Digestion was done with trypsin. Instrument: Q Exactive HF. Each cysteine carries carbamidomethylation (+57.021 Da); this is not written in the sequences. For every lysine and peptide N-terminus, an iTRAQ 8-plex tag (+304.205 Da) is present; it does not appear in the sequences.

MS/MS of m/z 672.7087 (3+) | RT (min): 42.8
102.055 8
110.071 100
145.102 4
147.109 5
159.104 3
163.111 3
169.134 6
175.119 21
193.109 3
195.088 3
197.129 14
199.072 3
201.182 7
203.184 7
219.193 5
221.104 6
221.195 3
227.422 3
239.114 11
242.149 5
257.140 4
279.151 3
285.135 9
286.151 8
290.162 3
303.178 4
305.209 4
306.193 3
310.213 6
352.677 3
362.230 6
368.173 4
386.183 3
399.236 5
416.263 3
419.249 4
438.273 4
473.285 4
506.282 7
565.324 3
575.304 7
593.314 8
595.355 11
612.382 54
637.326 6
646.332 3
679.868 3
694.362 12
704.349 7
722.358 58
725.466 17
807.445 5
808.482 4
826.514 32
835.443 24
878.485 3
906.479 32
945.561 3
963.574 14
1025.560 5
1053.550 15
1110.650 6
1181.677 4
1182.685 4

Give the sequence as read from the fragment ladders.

A precursor at m/z 672.7087 with charge 3+ means a neutral mass of 2015.104 Da.

From a start of water plus a proton (19.018), the y ions read from the C-terminal end:
y1 175.119: +156.101 = R
y2 303.178: +128.059 = Q
y3 416.263: +113.085 = L/I
y5 612.382: +196.119 = a mass that would fit P + V
y6 725.466: +113.084 = L/I
y7 826.514: +101.048 = T
y8 963.574: +137.060 = H
y9 1110.650: +147.076 = F
y10 1181.677: +71.027 = A
Interval from the last y ion to the full peptide (MH+): 834.43 = an unassigned stretch

b series, reading in from the N-terminus, initial value a proton (1.007):
b1 362.230: +361.223 = G with the terminal +304.21
b2 419.249: +57.019 = G
b3 506.282: +87.033 = S
b4 593.314: +87.032 = S
b5 722.358: +129.044 = E
b6 835.443: +113.085 = L/I
b7 906.479: +71.036 = A
b8 1053.550: +147.071 = F

Result: GGSSELAFHTL[196.119]LQR, incomplete where a mass is shown. Each L may be isoleucine.

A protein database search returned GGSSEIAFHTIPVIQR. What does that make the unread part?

- PV: calculated 196.121, observed 196.119
Its calculated mass is 2015.111 Da, and the precursor gives 2015.104.

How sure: almost certain
Peak annotations: imm E (102.055), imm H (110.071), PV-CO internal (169.134), y1 (175.119), PV internal (197.129), HT-H2O internal (221.104), HT internal (239.114), IQ internal (242.149), FH-CO internal (257.140), FH internal (285.135), y2-NH3 (286.151), y2 (303.178), IPV internal (310.213), b1 (362.230), FHT-H2O internal (368.173), FHT internal (386.183), y3-NH3 (399.236), y3 (416.263), b2 (419.249), PVIQ internal (438.273), y8-H2O^2+ (473.285), b3 (506.282), a4 (565.324), b4-H2O (575.304), b4 (593.314), y5-NH3 (595.355), y5 (612.382), b10-H2O^2+ (637.326), b10^2+ (646.332), a5 (694.362), b5-H2O (704.349), b5 (722.358), y6 (725.466), a6 (807.445), y7 (826.514), b6 (835.443), a7 (878.485), b7 (906.479), y8-H2O (945.561), y8 (963.574), a8 (1025.560), b8 (1053.550), y9 (1110.650), y10 (1181.677), y10 M+1 (1182.685)